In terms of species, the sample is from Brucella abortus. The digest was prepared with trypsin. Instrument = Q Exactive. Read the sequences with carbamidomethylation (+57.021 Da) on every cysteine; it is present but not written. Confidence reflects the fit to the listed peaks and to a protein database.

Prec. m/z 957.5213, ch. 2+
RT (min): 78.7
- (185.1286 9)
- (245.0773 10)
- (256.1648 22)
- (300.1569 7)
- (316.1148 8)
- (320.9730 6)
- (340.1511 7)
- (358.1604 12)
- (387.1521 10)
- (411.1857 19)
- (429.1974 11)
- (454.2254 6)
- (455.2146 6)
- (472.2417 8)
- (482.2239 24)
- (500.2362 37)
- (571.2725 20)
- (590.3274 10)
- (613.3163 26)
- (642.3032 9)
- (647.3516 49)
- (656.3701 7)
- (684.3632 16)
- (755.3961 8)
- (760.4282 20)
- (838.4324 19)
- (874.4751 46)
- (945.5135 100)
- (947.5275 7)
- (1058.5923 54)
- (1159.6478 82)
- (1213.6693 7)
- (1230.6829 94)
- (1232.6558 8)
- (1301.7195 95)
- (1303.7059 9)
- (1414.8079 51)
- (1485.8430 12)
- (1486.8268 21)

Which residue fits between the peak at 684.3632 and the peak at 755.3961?
The separation is 71.0329, consistent with alanine (A) at residue mass 71.0371.

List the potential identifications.
- EDIAALAATLANLGSQTVR - 99%

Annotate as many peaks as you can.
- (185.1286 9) [int IA]
- (245.0773 10) [b2]
- (256.1648 22) [int IAA]
- (300.1569 7) [int DIA]
- (316.1148 8) [none]
- (320.9730 6) [none]
- (340.1511 7) [b3-H2O]
- (358.1604 12) [b3]
- (387.1521 10) [none]
- (411.1857 19) [b4-H2O]
- (429.1974 11) [b4]
- (454.2254 6) [none]
- (455.2146 6) [none]
- (472.2417 8) [a5]
- (482.2239 24) [b5-H2O]
- (500.2362 37) [b5]
- (571.2725 20) [none]
- (590.3274 10) [y5]
- (613.3163 26) [b6]
- (642.3032 9) [none]
- (647.3516 49) [y6]
- (656.3701 7) [none]
- (684.3632 16) [b7]
- (755.3961 8) [b8]
- (760.4282 20) [y7]
- (838.4324 19) [b9-H2O]
- (874.4751 46) [y8]
- (945.5135 100) [y9]
- (947.5275 7) [none]
- (1058.5923 54) [y10]
- (1159.6478 82) [y11]
- (1213.6693 7) [y12-NH3]
- (1230.6829 94) [y12]
- (1232.6558 8) [none]
- (1301.7195 95) [y13]
- (1303.7059 9) [none]
- (1414.8079 51) [y14]
- (1485.8430 12) [y15]
- (1486.8268 21) [none]

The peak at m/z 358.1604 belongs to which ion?
m/z 358.1604 is labelled b3, which refers to the first 3 residues (EDI), charge 1+.

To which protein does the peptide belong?
DUF883 domain-containing protein (BruAb1_1648, Q57BL6), residues 36 to 54.

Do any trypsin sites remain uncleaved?
No missed cleavages.